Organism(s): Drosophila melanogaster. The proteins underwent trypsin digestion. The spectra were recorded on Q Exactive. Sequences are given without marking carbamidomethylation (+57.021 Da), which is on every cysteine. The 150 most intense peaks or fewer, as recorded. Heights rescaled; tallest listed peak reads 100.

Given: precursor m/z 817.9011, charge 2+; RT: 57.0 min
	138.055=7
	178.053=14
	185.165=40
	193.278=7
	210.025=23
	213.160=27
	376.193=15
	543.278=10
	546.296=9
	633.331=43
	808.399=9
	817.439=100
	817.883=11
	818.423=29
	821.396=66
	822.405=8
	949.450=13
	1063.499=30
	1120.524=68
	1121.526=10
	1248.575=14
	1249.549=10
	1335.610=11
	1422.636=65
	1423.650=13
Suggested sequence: IVSSGAGNQGMSAVNSR - 99%
Modifications: none
Molecular formula: C64H111N23O25S
Monoisotopic mass: 1633.7842 Da
Intensity explained: 66%
Cleavages seen: 10 of 16
Protein match: RE74585p (Dmel\CG9775, Q9VN39)
Peak identities: y3 at 376.19, y5 at 546.30, y6 at 633.33, y8 at 821.40, y9 at 949.45, y10 at 1063.50, y11 at 1120.52, y13 at 1248.58, y14 at 1335.61, y15 at 1422.64, b2 at 213.16, a2 at 185.17, y8 13C at 822.41, y11 13C at 1121.53, y15 13C at 1423.65